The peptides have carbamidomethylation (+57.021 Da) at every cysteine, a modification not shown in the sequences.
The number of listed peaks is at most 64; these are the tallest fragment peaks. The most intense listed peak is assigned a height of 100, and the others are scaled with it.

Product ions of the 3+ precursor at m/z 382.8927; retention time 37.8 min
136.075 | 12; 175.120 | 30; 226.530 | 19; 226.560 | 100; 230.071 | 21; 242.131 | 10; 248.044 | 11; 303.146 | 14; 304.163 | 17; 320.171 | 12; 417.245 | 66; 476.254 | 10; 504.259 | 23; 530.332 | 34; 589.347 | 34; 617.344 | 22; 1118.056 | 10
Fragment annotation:
| m/z | ion |
|---|---|
| 136.075 | imm Y |
| 175.120 | y1 |
| 303.146 | b2-NH3 |
| 304.163 | y2 |
| 320.171 | b2 |
| 417.245 | y3 |
| 504.259 | b4 |
| 530.332 | y4 |
| 589.347 | a5 |
| 617.344 | b5 |
Top candidate: YRPSILLER
Assignment confidence: 0.99
Modifications: none; Elemental formula: C52H87N15O14; Theoretical neutral mass: 1145.6557 Da; Precursor error: +0.5 ppm; Bond coverage: 6 of 8

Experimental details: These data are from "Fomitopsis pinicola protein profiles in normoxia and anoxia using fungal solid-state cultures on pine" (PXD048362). The sample material stems from Fomitopsis pinicola. The digest was prepared with trypsin. The spectra were recorded on Orbitrap Exploris 480.